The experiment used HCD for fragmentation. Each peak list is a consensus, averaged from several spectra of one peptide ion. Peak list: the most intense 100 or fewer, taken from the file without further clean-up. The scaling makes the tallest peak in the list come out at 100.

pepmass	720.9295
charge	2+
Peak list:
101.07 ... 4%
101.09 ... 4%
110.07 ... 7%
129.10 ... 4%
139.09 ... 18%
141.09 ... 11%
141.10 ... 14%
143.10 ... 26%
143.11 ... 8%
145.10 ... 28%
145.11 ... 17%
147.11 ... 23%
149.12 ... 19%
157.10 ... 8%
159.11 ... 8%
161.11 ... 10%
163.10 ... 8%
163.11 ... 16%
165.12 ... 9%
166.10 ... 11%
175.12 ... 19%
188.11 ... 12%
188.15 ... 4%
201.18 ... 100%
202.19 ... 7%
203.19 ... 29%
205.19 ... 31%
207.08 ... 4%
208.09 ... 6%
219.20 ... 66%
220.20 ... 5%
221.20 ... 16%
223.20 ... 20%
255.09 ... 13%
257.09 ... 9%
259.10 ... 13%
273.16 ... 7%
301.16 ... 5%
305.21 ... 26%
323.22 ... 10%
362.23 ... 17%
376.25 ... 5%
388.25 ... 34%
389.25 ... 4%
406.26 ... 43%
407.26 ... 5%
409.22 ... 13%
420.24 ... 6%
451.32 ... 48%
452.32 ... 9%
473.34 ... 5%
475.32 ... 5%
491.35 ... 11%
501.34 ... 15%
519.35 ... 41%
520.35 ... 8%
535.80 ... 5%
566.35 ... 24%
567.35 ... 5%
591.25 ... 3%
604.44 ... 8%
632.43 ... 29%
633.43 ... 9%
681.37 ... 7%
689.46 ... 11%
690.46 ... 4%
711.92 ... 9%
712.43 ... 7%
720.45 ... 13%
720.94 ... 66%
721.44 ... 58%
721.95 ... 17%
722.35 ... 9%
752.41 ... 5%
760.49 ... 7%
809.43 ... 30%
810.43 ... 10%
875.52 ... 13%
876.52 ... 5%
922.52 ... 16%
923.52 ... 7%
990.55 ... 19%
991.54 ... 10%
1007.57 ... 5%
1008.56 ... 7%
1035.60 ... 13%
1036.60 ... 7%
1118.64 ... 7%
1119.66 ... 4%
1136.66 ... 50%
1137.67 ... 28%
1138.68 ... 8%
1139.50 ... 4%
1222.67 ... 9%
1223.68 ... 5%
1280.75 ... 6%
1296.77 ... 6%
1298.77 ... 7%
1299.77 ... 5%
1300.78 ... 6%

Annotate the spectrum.
cleaved tag	305.21
b1	406.26
b1 isotope	407.26
y1	451.32
y1 isotope	452.32
a2	491.35
b2-H2O	501.34
b2	519.35
b2 isotope	520.35
y2	566.35
y2 isotope	567.35
a3	604.44
b3	632.43
b3 isotope	633.43
y3	681.37
b4	689.46
b4 isotope	690.46
parent-H2O(2+)	711.92
parent-H2O(2+) isotope	712.43
parent(2+)	720.94
parent(2+) isotope	721.44
parent(2+) 2nd isotope	721.95
y4	752.41
b5	760.49
y5	809.43
y5 isotope	810.43
b6	875.52
b6 isotope	876.52
y6	922.52
y6 isotope	923.52
b7	990.55
b7 isotope	991.54
y7	1035.60
y7 isotope	1036.60

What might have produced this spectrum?
[iTRAQ8plex]-TLLGADDK[iTRAQ8plex]
How sure: 0.99
Competing matches: none

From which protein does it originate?
Peptidase T (pepT, P29745), residues 135 to 142.

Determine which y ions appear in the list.
y1, y2, y3, y4, y5, y6 and y7.